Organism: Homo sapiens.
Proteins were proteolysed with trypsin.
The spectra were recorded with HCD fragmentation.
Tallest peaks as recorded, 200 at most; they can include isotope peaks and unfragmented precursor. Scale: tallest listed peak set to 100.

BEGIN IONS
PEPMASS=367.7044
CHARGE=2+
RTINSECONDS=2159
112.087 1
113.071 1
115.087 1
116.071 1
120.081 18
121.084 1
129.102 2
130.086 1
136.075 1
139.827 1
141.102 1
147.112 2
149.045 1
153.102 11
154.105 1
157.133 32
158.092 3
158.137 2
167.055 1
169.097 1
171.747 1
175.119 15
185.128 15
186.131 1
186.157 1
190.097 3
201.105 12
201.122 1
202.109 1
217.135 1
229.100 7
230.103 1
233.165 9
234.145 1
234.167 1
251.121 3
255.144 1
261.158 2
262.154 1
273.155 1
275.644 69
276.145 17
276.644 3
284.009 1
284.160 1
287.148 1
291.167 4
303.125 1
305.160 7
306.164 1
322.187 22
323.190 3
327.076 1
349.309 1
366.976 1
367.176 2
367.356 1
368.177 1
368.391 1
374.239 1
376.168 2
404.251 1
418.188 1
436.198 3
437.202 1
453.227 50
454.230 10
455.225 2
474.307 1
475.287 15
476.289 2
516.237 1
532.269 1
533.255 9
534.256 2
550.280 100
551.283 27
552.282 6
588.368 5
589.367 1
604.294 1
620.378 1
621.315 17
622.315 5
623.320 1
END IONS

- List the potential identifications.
  IAPMFR (prob. 0.99)

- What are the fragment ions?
  550.280 -> y4; 275.644 -> y4²⁺; 453.227 -> y3; 157.133 -> a2; 551.283 -> y4 isotope; 322.187 -> y2; 120.081 -> immonium F; 276.145 -> y4²⁺ isotope; 621.315 -> y5; 185.128 -> b2; 175.119 -> y1; 201.105 -> int PM-CO; 454.230 -> y3 isotope; 533.255 -> y4-NH3; 229.100 -> int PM; 305.160 -> y2-NH3; 552.282 -> y4 2nd isotope; 622.315 -> y5 isotope; 323.190 -> y2 isotope; 276.644 -> y4²⁺ 2nd isotope; 158.092 -> y1-NH3; 436.198 -> y3-NH3; 158.137 -> a2 isotope; 534.256 -> y4-NH3 isotope; 376.168 -> int PMF; 532.269 -> y4-H2O; 604.294 -> y5-NH3; 306.164 -> y2-NH3 isotope; 141.102 -> int AP-CO; 202.109 -> int PM-CO isotope; 437.202 -> y3-NH3 isotope; 186.131 -> b2 isotope; 623.320 -> y5 2nd isotope; 230.103 -> int PM isotope; 121.084 -> immonium F isotope; 169.097 -> int AP; 112.087 -> immonium R-NH3

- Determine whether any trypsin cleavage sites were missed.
  None were missed.